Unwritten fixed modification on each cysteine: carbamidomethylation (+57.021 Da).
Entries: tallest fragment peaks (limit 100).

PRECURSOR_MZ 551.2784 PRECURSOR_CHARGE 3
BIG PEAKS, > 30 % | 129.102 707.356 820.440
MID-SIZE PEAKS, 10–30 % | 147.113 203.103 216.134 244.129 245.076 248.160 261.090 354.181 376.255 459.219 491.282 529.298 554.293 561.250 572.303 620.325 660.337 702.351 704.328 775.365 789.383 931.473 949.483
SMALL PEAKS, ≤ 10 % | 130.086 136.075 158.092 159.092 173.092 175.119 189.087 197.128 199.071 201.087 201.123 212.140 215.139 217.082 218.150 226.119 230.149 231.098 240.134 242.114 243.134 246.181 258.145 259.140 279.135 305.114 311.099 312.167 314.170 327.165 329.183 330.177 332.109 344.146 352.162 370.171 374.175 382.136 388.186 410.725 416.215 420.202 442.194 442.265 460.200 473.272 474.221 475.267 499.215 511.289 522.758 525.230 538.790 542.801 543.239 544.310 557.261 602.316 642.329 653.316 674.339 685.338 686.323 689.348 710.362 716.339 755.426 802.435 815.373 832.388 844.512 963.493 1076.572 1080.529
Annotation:
mz,ion
147.113,y1+
248.160,y2+
376.255,y3+
491.282,y4+
620.325,y5+
707.356,y6+
354.181,y6++
820.440,y7+
410.725,y7++
949.483,y8+
1080.529,y9+
259.140,b2+
330.177,b3+
459.219,b4+
572.303,b5+
832.388,b7+
129.102,y1-H2O+
130.086,y1-NH3+
230.149,y2-H2O+
473.272,y4-H2O+
602.316,y5-H2O+
689.348,y6-H2O+
802.435,y7-H2O+
931.473,y8-H2O+
653.316,y11-NH3++
242.114,b2-NH3+
312.167,b3-H2O+
442.194,b4-NH3+
554.293,b5-H2O+
685.338,b6-H2O+
686.323,b6-NH3+
544.310,a5+
173.092,AE-CO internal
189.087,SE-CO internal
199.071,SE-H2O internal
201.087,AE internal
201.123,IS internal
215.139,EL-CO internal
216.134,DK-CO internal
217.082,SE internal
243.134,EL internal
244.129,DK internal
245.076,ED internal
261.090,ME internal
314.170,AEL internal
329.183,KAE internal
332.109,SED internal
374.175,ELM internal
442.265,KAEL internal
474.221,EDKT internal
Best candidate: [+43.0058]-SKAELMEISEDKTK (0.99)
Elemental formula: C68H118N18O27S
Precursor error: -0.0 ppm
From protein: Lupus La protein (SSB, P05455)
Position in protein: 75-88
Taxon: Homo sapiens

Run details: The sample was taken from Homo sapiens. Experimental condition: clinical group: histologically normal; time: fetal; material: ovary; extract: basic reversed-phase peptide fractionation; method: basic reversed-phase fractionation, LTQ Orbitrap Elite; fraction: 20. The sample was digested using trypsin. Tandem mass spectra were obtained by HCD.